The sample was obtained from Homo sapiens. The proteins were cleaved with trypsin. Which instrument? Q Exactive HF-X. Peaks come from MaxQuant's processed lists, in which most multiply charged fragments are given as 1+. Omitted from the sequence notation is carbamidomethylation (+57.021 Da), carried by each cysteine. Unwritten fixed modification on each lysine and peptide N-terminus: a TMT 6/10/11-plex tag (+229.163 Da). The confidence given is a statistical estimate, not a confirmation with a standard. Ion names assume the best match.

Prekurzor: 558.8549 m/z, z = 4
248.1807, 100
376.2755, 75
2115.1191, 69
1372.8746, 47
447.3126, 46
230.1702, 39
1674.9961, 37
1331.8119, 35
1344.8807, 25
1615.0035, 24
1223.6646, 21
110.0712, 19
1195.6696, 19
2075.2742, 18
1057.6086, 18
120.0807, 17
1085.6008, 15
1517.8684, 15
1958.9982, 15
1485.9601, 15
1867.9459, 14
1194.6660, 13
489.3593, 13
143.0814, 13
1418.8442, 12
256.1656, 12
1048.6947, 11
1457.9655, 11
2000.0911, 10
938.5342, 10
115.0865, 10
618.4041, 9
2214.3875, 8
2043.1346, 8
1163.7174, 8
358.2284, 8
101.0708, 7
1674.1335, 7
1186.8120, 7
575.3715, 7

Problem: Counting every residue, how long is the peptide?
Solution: Peptide length = 11 residues.

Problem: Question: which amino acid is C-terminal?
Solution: K (lysine).

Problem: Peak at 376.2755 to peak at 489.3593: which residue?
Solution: The spacing comes out at 113.0838. That corresponds to leucine or isoleucine (L/I), residue mass 113.0841.

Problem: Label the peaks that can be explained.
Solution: y1 at 376.2755, y2 at 489.3593, y3 at 618.4041, b4 at 1186.8120, b6 at 1372.8746, b7 at 1485.9601, b8 at 1615.0035, a6 at 1344.8807, a7 at 1457.9655, intact tag at 230.1702

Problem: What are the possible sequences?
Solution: KKLEGELEELK
Probability correct: 99%

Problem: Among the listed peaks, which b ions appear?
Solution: b4, b6, b7 and b8.

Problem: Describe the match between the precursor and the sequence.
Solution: -0.3 ppm, based on a calculated m/z of 558.8551.

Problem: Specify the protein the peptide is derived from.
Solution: Myosin-14 (MYH14, Q7Z406), residues 1637 to 1647.